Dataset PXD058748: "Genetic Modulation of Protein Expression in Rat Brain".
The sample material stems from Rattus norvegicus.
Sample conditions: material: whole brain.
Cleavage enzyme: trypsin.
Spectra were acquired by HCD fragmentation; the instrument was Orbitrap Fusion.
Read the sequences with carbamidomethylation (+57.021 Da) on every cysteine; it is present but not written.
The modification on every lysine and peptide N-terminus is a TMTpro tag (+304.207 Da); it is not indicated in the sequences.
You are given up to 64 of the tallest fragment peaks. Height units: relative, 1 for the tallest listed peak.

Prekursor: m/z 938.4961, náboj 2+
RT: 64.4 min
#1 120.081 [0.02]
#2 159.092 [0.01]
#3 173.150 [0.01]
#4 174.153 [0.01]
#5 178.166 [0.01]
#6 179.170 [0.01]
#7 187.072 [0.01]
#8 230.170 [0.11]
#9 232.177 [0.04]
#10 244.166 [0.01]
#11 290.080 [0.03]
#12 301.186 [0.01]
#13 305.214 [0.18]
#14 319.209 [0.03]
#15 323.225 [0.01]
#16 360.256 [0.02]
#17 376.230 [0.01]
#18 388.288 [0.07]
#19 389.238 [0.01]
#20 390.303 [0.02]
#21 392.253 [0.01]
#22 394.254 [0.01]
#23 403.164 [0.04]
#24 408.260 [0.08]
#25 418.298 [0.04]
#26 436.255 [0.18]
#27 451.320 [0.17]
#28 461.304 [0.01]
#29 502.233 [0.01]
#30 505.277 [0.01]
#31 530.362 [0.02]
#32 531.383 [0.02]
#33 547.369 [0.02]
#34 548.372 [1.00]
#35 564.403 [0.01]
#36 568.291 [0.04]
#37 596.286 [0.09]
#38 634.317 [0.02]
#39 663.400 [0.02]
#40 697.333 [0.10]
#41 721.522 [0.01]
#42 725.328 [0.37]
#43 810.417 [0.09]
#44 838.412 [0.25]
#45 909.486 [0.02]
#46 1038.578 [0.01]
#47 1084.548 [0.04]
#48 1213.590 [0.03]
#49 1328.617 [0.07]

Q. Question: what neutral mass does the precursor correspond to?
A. 1874.978 Da, where the mass equals 2 times (m/z − 1.00728).

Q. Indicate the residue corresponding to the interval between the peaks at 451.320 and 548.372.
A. The peaks are 97.052 apart, matching proline (P) with residue mass 97.053.

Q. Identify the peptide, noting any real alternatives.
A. MCEIVFEDPK
Confidence in the match: very high

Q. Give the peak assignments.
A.
- imm(F), 120.081
- internal CE, 290.080
- tag ion, 305.214
- internal CEI, 403.164
- a1, 408.260
- b1, 436.255
- y1, 451.320
- internal CEIV, 502.233
- y2-H2O, 530.362
- y2, 548.372
- a2, 568.291
- b2, 596.286
- y3, 663.400
- a3, 697.333
- b3, 725.328
- a4, 810.417
- b4, 838.412
- y6, 1038.578
- b6, 1084.548
- b7, 1213.590
- b8, 1328.617

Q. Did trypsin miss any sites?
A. No.

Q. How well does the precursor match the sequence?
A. Computed m/z 938.4956, giving +0.5 ppm error.